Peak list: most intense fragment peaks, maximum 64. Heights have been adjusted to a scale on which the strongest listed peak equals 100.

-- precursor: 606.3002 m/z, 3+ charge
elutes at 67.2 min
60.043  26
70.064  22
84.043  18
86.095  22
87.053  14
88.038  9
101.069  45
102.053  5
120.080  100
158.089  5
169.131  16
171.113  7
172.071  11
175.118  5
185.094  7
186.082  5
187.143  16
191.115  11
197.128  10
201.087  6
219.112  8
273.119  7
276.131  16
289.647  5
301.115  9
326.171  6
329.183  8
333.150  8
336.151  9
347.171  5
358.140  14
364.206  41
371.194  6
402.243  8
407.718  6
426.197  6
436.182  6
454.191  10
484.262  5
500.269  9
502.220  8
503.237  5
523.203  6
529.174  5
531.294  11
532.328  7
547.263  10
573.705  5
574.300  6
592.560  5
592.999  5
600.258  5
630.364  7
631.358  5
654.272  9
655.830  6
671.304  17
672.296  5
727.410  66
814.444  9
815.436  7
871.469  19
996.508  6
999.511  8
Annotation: 175.118 [y1 +R] | 402.243 [y3 +NL] | 531.294 [y4 +E] | 630.364 [y5 +V] | 727.410 [y6 +P] | 364.206 [y6++] | 814.444 [y7 +S] | 407.718 [y7++] | 871.469 [y8 +G] | 999.511 [y9 +Q] | 500.269 [y9++] | 172.071 [b2 +NG] | 301.115 [b3 +E] | 358.140 [b4 +G] | 600.258 [b6 +IE] | 671.304 [b7 +A] | 454.191 [b5-NH3] | 654.272 [b7-NH3] | 273.119 [a3] | 171.113 [int(GI)] | 185.094 [int(SP)] | 197.128 [int(PV)] | 201.087 [int(EA)] | 219.112 [int(AF)] | 326.171 [int(PVE)] | 347.171 [int(AFQ)] | 371.194 [int(GIEA)] | 60.043 [immonium S] | 70.064 [immonium P] | 84.043 [immonium E-H2O] | 86.095 [immonium L/I] | 120.080 [immonium F]
Sequences that fit:
* NGEGIEAFQGSPVENLR: 0.99
Formula: C77H121N23O28
Theoretical neutral mass: 1815.8751 Da
Precursor mass error: +2.0 ppm
Cleavages seen: 13 of 16
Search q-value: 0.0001
Protein: C4-dicarboxylate ABC transporter substrate-binding protein (imp, I3R8S8)
Organism: Haloferax mediterranei
Observed mass: 1815.879 Da
Residues the ladder does not order: N1-G2, I5-E6, N15-L16

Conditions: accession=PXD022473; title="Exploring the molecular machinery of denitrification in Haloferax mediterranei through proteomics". The sample was obtained from Haloferax mediterranei ATCC 33500. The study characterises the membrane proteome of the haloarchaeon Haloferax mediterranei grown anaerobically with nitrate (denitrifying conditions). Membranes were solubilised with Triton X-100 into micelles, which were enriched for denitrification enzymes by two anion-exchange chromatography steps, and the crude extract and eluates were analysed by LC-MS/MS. Conditions of this sample: strain: R-4 (ATCC 33500); material: membrane fraction (detergent micelles); genotype: wild type; treatment: anaerobic with 50 mM nitrate (denitrifying); time: 6 days anaerobic incubation; medium: 20% salt water with 0.5% yeast extract; extract: Triton X-100 solubilised membrane proteins; method: reversed-phase peptide LC, positive ESI QTOF, Auto MS/MS. The sample was digested using trypsin. MS/MS fragmentation: CID.